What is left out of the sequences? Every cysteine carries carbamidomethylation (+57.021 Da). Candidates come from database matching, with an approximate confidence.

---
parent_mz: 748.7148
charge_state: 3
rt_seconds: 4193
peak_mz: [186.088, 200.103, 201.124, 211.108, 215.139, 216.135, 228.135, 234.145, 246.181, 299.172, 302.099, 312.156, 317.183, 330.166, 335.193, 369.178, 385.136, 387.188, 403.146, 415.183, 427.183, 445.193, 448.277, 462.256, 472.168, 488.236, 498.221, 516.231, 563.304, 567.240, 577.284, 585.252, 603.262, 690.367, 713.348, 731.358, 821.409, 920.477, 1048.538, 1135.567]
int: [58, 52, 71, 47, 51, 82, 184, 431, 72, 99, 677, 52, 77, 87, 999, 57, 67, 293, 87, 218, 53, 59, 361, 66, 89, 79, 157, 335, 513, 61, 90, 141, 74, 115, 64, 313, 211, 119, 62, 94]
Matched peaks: 246.18 y2 +VK | 462.26 y4 +TD | 577.28 y5 +D | 690.37 y6 +L | 821.41 y7 +M | 920.48 y8 +V | 1048.54 y9 +Q | 1135.57 y10 +S | 228.14 b2 +VQ | 299.17 b3 +A | 211.11 b2-17
Matches:
  VQAQLANAANQSQVMLDTDVK (high, 99%)
Formula: C93H158N28O34S | Backbone bonds with an ion: 10 of 20 | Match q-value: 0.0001 | From protein: Uncharacterized protein (CHLRE_10g424450v5, A8ICB0) | Order not fixed by the main ion series: V1-Q2, Q4-Q11, T18-D19, V20-K21

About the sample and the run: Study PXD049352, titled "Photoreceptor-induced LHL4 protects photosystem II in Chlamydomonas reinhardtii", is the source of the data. Origin (species): Chlamydomonas reinhardtii. The enzyme used for digestion was trypsin. Data were collected on Orbitrap Exploris 480.